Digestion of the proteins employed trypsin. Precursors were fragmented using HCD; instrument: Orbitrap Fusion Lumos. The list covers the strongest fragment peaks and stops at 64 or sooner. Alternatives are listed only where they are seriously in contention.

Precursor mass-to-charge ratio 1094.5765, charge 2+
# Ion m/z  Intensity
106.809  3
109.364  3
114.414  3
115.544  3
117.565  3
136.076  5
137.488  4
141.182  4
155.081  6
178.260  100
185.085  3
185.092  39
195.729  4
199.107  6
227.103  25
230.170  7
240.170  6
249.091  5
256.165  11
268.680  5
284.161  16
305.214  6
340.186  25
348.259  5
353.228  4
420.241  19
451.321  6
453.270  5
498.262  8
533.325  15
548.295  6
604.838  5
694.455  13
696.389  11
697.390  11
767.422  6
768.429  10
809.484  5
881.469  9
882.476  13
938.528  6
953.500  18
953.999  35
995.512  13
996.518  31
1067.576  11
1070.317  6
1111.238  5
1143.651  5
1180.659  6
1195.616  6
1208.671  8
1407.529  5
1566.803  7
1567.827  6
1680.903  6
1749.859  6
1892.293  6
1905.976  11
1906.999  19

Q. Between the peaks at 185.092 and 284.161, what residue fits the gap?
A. That is a gap of 99.069, so it matches valine (V) (residue mass 99.068).

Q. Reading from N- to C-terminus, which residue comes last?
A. Lysine, symbol K.

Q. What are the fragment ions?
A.
  185.092 b2
  284.161 b3
  694.455 y3
  256.165 a3
  1067.576 y6
  1195.616 y7
  451.321 y1
  305.214 tag ion
  938.528 y5
  809.484 y4

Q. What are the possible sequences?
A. (ac)-AAVPELLEQQEEDRSK(tmtpro)
Match probability: 99%